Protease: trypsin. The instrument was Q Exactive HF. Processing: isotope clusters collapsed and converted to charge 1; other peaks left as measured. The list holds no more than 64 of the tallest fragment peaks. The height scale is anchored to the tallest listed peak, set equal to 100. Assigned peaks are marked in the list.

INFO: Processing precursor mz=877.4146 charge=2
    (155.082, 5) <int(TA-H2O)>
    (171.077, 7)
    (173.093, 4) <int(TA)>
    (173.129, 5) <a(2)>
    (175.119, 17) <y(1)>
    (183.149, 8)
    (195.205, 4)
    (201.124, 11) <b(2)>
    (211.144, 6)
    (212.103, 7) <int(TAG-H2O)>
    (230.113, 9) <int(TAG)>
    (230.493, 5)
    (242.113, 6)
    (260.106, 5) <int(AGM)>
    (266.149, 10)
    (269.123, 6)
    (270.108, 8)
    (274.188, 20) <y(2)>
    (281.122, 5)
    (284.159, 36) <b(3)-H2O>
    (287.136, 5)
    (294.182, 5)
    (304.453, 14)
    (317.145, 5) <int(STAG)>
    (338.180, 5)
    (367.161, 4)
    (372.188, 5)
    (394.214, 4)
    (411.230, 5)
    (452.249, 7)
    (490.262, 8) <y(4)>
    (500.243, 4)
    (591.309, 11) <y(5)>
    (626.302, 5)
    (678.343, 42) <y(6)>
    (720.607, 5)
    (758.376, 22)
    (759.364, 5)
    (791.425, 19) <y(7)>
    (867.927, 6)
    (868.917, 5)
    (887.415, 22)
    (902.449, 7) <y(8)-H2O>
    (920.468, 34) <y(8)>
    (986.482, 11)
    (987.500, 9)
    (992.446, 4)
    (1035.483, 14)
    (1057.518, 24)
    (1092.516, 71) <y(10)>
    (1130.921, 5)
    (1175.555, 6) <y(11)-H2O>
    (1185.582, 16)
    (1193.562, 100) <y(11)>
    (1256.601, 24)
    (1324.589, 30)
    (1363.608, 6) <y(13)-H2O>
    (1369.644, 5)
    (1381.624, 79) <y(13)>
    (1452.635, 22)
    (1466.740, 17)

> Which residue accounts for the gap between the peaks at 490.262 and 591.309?
The peaks are 101.047 apart, matching threonine (T) with residue mass 101.048.

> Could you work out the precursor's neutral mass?
Take the m/z, subtract 1.00728, multiply what remains by 2, and you get 1752.815 Da.

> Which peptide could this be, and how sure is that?
LSTAGMTGDELSTSEVR
P(correct): 99%
Runners-up: none